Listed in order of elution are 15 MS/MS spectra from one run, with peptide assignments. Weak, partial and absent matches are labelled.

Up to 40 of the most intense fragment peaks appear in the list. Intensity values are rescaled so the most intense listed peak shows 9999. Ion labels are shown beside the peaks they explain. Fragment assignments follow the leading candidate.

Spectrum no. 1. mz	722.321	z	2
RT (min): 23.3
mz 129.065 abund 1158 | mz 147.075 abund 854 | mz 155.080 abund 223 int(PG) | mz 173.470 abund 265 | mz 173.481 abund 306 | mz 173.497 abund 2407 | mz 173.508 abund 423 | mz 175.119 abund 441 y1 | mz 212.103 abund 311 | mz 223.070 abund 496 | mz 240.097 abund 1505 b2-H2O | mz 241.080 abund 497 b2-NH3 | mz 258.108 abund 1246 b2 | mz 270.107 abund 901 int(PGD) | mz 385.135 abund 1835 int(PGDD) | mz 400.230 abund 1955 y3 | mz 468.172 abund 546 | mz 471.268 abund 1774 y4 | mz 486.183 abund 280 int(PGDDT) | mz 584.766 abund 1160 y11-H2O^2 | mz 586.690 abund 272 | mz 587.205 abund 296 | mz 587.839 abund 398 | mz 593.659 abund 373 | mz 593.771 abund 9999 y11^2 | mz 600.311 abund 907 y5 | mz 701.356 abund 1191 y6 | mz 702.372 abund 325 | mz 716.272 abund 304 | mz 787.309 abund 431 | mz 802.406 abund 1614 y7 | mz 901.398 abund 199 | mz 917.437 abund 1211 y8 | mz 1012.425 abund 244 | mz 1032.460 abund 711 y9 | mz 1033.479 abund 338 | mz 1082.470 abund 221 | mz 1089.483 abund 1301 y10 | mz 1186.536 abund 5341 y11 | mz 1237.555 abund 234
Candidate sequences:
* EQPGDDTTEAPQR (99%)
Intensity explained: 77%
Protein's organism: Mus musculus
Precursor neutral mass: 1442.627 Da
Residues the ladder does not order: E1-Q2, P11-Q12

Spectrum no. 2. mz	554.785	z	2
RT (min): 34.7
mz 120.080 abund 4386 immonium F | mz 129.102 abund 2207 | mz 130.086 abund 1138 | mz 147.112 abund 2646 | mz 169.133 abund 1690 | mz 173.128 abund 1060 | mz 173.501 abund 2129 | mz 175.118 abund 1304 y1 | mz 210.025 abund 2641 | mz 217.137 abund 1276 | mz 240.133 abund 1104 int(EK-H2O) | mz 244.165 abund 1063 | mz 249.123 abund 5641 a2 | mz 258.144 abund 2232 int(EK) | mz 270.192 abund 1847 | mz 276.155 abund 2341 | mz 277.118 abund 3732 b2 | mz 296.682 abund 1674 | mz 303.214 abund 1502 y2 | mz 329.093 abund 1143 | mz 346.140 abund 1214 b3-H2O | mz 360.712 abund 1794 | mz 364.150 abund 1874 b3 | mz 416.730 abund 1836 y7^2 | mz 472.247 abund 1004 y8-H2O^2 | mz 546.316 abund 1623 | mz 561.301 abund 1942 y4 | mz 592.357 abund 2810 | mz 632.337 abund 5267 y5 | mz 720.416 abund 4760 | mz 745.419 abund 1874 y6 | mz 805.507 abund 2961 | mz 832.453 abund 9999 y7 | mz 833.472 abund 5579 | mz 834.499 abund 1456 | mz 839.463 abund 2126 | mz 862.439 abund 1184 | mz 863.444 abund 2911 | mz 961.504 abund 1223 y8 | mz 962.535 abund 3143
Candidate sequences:
* FESLAEEKR (99%)
Intensity explained: 46%
Protein's organism: Mus musculus
Precursor neutral mass: 1107.555 Da
Residues the ladder does not order: none
Probable co-eluting peptide: RLPPQQIEK, charge 2, m/z 554.83; its peaks: y1 147.11, b2 270.19, y2 276.16, b5 592.36, b6 720.42, y7 839.46, b8 962.54

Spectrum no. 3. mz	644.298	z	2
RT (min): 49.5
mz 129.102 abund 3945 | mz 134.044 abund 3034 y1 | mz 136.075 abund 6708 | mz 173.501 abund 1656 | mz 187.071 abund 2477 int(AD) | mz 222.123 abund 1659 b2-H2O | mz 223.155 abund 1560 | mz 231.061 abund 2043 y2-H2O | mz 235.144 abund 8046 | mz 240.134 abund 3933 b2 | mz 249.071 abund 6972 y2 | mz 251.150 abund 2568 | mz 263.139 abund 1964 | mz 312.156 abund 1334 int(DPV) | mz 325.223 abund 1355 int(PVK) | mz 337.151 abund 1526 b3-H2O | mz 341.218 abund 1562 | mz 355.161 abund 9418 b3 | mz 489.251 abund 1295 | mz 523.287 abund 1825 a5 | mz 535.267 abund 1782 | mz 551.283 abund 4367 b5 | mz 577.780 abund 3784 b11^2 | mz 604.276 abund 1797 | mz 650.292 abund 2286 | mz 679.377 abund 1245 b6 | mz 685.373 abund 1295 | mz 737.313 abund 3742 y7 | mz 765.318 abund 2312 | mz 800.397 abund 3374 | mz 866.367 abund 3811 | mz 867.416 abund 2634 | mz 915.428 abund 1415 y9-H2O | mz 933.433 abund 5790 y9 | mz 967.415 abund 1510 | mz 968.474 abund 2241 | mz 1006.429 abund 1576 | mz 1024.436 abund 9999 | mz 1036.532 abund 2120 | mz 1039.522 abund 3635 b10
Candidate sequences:
* (-17.03)-QKDPVKGMTADD (99%)
Intensity explained: 47%
Protein's organism: Mus musculus
Precursor neutral mass: 1286.581 Da
Residues the ladder does not order: Q1-K2, P4-V5, G7-A10
Probable co-eluting peptide: VYGTTDDLC(+57.02)SR, charge 2, m/z 643.79; its peaks: b2 263.14, y4 535.27, y5 650.29, y6 765.32, y7 866.37, y8 967.42, y9 1024.44

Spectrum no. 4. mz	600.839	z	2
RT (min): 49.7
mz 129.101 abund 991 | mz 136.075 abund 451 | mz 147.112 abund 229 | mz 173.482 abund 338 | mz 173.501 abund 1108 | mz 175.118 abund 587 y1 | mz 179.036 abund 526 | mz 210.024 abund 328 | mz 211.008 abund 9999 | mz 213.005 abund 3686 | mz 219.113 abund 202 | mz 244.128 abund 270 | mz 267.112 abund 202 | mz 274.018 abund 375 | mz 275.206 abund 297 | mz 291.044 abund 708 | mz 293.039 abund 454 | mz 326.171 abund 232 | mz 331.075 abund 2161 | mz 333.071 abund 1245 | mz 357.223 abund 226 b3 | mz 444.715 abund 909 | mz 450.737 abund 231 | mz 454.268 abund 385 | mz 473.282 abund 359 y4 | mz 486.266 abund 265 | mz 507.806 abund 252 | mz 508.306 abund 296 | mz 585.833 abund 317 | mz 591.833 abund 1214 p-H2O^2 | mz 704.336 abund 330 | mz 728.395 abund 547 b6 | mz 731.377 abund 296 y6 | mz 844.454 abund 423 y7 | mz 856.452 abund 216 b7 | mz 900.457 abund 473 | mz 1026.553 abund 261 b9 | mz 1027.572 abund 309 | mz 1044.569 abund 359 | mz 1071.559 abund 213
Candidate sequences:
* ISRLEEQLGR (90%)
Intensity explained: 13%
Protein's organism: Mus musculus
Precursor neutral mass: 1199.663 Da
Residues the ladder does not order: I1-R3, L8-G9

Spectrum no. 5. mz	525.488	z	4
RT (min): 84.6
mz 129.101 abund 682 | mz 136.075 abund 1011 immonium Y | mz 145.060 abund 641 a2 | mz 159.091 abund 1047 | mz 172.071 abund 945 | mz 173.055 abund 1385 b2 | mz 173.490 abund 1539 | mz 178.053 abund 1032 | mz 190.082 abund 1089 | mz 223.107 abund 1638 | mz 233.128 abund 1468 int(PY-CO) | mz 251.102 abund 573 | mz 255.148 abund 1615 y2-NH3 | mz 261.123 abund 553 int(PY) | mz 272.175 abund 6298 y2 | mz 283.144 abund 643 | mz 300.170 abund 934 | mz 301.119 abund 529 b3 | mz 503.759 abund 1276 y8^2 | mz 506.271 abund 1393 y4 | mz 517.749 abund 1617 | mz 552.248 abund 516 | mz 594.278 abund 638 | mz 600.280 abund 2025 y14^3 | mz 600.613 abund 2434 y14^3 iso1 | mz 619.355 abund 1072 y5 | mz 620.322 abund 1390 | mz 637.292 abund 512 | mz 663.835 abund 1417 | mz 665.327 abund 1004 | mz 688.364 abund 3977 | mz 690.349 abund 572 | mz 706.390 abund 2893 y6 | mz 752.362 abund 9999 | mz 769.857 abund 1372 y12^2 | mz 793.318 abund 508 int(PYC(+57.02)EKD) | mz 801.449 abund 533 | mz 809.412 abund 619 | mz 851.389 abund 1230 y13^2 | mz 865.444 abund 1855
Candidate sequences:
* DGQPYC(+57.02)EKDYHSLFSPR (99%)
Intensity explained: 44%
Protein's organism: Mus musculus
Precursor neutral mass: 2097.923 Da
Residues the ladder does not order: D1-G2, C6-D9, Y10-H11, F14-S15, P16-R17
Probable co-eluting peptide: WISIM(+15.99)TER, charge 2, m/z 526.27; its peaks: b2 300.17, y4 552.25, y5 665.33, y6 752.36, y7 865.44

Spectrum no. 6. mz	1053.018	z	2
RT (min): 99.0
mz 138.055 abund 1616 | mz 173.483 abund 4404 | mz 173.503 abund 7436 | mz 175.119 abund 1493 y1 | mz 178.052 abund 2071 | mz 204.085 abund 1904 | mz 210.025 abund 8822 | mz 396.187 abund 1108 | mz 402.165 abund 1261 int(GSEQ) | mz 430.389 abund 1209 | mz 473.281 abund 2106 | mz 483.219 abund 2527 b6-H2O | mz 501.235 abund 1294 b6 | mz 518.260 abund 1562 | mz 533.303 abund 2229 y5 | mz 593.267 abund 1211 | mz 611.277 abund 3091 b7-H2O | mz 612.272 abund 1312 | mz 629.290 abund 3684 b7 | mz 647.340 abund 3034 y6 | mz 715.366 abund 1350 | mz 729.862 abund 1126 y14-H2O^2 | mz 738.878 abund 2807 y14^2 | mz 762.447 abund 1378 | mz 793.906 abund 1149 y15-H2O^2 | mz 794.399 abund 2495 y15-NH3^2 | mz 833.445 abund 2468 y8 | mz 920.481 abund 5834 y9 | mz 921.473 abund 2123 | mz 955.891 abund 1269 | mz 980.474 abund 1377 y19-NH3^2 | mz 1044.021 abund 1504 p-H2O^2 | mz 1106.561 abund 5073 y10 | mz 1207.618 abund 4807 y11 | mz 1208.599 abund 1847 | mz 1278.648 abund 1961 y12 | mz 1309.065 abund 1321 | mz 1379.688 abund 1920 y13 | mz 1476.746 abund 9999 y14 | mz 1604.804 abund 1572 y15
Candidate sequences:
* AGVGSEQPTATWSSVNSSALR (99%)
Intensity explained: 59%
Protein's organism: Mus musculus
Precursor neutral mass: 2104.021 Da
Residues the ladder does not order: A1-E6, S14-V15, S17-L20

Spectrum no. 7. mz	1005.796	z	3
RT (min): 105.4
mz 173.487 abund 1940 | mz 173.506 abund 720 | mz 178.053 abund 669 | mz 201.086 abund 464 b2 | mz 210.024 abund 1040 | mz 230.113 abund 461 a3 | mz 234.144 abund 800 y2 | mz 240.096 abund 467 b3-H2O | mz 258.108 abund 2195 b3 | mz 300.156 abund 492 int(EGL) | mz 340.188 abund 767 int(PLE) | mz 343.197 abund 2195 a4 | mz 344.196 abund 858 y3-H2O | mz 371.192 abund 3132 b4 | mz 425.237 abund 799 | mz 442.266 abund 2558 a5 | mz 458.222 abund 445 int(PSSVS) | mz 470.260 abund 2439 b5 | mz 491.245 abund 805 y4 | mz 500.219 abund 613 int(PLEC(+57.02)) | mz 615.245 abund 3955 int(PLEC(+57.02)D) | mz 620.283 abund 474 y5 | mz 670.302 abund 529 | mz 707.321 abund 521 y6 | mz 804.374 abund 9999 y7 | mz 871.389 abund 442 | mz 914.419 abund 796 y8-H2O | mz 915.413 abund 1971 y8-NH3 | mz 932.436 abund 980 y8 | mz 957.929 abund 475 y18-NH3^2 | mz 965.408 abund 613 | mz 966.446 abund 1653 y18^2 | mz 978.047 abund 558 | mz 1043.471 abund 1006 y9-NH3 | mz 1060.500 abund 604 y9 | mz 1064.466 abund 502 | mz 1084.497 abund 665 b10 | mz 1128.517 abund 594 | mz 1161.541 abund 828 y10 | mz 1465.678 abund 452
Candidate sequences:
* AEGLVPLEC(+57.02)DPPSSVSDTTQQPSEEQSK (90%)
Intensity explained: 83%
Protein's organism: Mus musculus
Precursor neutral mass: 3014.366 Da
Residues the ladder does not order: A1-E2, P6-D10, P11-T18, E25-Q26, S27-K28

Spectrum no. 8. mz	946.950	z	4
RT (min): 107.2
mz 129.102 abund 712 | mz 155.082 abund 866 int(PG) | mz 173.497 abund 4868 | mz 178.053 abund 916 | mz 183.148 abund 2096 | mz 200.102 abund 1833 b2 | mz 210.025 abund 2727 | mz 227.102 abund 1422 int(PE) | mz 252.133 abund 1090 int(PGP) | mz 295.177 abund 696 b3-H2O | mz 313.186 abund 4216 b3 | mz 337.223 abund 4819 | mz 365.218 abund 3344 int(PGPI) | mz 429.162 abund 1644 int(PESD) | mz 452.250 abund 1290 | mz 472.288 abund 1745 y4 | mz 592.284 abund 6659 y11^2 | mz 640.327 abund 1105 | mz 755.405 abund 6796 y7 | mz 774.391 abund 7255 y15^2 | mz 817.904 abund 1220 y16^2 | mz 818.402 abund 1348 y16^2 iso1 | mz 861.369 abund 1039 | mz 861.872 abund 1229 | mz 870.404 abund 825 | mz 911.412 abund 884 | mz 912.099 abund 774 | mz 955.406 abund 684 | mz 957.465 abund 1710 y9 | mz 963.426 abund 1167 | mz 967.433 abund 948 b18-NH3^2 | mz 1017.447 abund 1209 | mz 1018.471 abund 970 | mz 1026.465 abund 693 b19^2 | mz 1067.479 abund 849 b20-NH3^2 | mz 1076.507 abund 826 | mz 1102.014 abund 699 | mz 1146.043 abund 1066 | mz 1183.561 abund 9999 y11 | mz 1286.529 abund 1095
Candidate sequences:
* QAIPESEAEDQERDPPSATVSPGPIPESDPADLSPR (90%)
Intensity explained: 64%
Protein's organism: Mus musculus
Precursor neutral mass: 3783.771 Da
Residues the ladder does not order: Q1-A2, P4-T19, P22-I25, P26-E27, S28-D29, P30-D32, L33-R36

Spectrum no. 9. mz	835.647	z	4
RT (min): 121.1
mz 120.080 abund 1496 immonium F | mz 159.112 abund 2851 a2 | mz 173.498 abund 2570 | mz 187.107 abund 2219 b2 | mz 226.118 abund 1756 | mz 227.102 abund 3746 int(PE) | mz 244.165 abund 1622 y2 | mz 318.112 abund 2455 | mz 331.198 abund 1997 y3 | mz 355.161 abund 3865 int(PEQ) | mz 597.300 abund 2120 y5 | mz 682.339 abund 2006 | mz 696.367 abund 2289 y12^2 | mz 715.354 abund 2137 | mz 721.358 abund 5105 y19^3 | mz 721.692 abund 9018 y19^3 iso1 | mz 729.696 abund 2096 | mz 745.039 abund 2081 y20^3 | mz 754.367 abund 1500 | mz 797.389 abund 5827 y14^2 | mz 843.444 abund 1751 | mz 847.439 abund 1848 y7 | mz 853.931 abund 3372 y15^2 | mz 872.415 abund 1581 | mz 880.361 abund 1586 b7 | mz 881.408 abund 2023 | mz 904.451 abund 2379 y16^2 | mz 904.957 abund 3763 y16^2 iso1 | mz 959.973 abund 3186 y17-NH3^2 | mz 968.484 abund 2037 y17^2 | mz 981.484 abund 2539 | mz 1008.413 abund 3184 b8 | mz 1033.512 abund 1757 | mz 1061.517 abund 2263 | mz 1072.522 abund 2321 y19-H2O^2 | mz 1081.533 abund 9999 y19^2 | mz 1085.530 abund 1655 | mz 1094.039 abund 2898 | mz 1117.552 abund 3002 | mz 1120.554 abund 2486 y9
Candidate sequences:
* SVFEC(+57.02)QEQVAPEQTLSDATVC(+57.02)LHIHESPK (99%)
Intensity explained: 70%
Protein's organism: Mus musculus
Precursor neutral mass: 3338.559 Da
Residues the ladder does not order: S1-V2, F3-E7, P11-E12, S16-D17, A18-V20, C21-L22, H23-I24, H25-E26, P28-K29

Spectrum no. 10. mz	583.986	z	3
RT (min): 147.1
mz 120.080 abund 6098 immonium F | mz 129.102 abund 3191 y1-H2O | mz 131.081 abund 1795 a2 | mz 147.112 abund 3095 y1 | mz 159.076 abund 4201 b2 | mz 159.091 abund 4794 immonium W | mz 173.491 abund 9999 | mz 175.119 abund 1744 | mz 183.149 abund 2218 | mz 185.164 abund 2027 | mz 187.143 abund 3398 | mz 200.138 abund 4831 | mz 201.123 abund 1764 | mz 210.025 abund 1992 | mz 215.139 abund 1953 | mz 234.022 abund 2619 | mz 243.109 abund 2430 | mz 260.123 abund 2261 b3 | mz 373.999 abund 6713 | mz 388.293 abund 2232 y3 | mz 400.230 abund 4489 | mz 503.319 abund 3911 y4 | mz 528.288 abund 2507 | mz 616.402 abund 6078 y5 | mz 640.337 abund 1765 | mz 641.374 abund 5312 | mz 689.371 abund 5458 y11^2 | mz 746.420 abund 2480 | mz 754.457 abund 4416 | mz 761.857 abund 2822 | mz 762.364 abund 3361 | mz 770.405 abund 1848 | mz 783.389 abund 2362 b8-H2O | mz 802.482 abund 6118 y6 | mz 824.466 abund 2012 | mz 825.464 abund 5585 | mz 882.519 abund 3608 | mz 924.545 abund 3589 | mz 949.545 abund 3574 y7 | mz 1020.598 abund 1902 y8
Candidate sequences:
* TGTLVEEAFWIDKIK (99%)
Intensity explained: 40%
Protein's organism: Mus musculus
Precursor neutral mass: 1748.936 Da
Residues the ladder does not order: T1-G2, V5-E7, K13-I14

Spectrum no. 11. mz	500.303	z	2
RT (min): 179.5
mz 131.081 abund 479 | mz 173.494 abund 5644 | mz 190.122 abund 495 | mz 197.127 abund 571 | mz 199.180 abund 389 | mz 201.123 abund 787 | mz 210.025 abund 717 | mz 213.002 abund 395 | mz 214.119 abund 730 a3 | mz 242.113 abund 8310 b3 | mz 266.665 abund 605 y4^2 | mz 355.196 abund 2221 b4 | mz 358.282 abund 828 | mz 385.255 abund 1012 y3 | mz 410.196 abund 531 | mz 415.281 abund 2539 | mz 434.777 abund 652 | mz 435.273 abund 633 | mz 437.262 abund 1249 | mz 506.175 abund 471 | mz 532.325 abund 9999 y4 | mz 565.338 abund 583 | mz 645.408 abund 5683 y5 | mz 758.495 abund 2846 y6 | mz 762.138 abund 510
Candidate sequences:
* SGPIIFLPR (45%)
* SGIPIFLPR (30%)
Two adjacent residues could be the other way round.
Precursor neutral mass: 998.591 Da

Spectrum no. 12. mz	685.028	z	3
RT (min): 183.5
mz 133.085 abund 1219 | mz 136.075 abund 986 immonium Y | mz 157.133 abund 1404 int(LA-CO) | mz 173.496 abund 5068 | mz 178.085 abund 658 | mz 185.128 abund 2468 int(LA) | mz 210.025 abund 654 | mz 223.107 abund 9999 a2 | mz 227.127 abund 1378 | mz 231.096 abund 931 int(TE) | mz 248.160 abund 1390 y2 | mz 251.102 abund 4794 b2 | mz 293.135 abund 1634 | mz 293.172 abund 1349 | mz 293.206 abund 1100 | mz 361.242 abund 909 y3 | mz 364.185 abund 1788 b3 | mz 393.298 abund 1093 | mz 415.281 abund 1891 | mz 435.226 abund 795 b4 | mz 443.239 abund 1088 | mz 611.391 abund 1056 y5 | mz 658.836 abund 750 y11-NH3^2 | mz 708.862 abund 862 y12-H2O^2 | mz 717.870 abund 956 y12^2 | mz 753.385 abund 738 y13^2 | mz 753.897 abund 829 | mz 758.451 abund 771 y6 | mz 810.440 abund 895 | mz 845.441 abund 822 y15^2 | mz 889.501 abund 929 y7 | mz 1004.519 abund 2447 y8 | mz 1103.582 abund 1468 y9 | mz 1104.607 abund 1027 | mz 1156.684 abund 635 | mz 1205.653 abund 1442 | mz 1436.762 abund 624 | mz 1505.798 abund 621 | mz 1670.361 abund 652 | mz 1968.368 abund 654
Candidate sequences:
* SYLALATETVDMFHLLTK (99%)
Intensity explained: 60%
Precursor neutral mass: 2052.062 Da
Residues the ladder does not order: S1-Y2, T7-T9, H14-L15, T17-K18

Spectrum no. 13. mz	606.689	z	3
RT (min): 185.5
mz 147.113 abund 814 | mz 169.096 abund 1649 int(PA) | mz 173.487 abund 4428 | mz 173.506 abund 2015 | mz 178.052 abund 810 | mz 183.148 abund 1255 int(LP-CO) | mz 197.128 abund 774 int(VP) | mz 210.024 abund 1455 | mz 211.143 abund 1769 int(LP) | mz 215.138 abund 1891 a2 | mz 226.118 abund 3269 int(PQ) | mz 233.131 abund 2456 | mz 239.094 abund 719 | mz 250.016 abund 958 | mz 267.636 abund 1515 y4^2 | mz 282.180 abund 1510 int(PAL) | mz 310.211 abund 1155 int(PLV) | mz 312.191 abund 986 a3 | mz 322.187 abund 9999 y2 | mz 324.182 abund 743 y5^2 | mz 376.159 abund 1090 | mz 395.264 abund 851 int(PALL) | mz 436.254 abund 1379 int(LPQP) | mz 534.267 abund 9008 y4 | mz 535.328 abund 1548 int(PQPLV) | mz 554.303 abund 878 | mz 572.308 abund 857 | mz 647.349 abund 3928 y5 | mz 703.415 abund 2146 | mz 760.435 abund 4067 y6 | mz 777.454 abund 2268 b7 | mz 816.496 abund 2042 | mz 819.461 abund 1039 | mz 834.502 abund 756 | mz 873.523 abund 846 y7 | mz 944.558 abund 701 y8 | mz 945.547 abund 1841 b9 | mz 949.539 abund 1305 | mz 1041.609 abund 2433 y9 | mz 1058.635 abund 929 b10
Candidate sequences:
* ELPQPLVPALLLPDFR (90%)
Intensity explained: 70%
Protein's organism: Mus musculus
Precursor neutral mass: 1817.045 Da
Residues the ladder does not order: E1-V7, P13-D14, F15-R16

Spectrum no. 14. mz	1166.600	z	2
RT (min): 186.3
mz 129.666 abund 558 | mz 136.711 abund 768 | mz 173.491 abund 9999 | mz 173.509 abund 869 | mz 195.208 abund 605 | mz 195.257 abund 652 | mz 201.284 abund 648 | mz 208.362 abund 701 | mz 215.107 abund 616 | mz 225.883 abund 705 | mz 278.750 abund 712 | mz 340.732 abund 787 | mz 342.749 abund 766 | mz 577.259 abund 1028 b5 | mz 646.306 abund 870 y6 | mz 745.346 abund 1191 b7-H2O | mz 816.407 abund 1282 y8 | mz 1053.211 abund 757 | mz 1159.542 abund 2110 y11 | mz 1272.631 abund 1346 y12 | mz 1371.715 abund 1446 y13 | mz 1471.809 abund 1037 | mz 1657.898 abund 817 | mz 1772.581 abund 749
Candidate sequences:
* DLGQYVSVVVLDEVGLAEDSPK (90%)
Intensity explained: 30%
Protein's organism: Mus musculus
Precursor neutral mass: 2331.185 Da
Residues the ladder does not order: D1-Y5, V6-V9, D12-V14, G15-L16, A17-K22

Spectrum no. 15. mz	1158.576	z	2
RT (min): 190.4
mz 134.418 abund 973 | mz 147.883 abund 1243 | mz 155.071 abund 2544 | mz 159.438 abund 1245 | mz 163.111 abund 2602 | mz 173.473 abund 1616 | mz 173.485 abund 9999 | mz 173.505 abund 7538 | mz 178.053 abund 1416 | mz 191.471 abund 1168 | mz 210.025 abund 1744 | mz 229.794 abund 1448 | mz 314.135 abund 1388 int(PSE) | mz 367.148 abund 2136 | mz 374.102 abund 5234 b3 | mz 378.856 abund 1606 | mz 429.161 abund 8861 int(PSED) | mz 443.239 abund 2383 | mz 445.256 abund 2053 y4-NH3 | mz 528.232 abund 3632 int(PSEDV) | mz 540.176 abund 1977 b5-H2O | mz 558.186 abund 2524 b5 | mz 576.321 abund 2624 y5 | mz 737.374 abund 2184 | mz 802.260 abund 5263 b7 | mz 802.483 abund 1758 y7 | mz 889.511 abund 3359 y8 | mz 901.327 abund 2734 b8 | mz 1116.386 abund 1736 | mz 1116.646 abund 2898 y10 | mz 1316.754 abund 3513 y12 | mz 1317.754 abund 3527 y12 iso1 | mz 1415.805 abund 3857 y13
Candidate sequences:
* (-17.03)-QDM(+15.99)PSEDVVSLQVSLINLAMK (90%)
Intensity explained: 56%
Protein's organism: Mus musculus
Precursor neutral mass: 2315.137 Da
Residues the ladder does not order: Q1-M3, P4-S5, E6-D7, S10-L11, Q12-V13, N17-K21

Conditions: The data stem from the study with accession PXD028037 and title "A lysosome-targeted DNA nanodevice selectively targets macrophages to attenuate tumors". Sample species: Mus musculus. The study asks why tumor-associated macrophages cross-present antigens poorly, linking this to hyperactive lysosomal cysteine protease activity, and tests a lysosome-targeted DNA nanodevice (E64-DNA) that inhibits these proteases in mouse tumor models. Proteomics compared whole-cell lysates of M1 and M2 bone marrow-derived macrophages and sorted M1-like and M2-like tumor-associated macrophages. The proteins were cleaved with trypsin. The instrument in this experiment was Orbitrap Fusion Lumos; ions were fragmented by HCD.